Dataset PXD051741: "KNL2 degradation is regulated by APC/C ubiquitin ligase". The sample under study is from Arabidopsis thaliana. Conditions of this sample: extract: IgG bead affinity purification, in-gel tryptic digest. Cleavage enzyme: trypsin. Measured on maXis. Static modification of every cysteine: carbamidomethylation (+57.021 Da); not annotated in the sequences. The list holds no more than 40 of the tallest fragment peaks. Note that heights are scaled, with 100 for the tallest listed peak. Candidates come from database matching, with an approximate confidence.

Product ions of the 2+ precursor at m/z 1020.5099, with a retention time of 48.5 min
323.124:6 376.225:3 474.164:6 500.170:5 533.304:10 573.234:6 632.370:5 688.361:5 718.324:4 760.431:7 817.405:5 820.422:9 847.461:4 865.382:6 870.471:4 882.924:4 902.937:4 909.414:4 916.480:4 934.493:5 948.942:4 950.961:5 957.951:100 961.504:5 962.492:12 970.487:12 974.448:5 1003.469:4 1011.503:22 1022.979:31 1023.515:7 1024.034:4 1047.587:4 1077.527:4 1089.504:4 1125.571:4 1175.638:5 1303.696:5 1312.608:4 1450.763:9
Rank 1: QGM[+15.9949]SAVFQQLSSGAVTSGLR
Certainty: 90%
Modified residues: oxidation on M3
Elemental formula: C85H142N26O30S
Precursor error: -2.6 ppm
Intensity explained: 29%
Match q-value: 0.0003
Measured neutral mass: 2039.005 Da
Order not fixed by the main ion series: Q1-V6, G13-A14, T16-R20
Peak labels:
b5-NH3+	474.164
y5+	533.304
b6-NH3+	573.234
y6+	632.370
y8+	760.431
y9+	847.461
b8+	865.382
y10-H2O+	916.480
y10+	934.493
parent-H2O++	1011.503
y11+	1047.587
b10-NH3+	1089.504
y12+	1175.638
y13+	1303.696
y14+	1450.763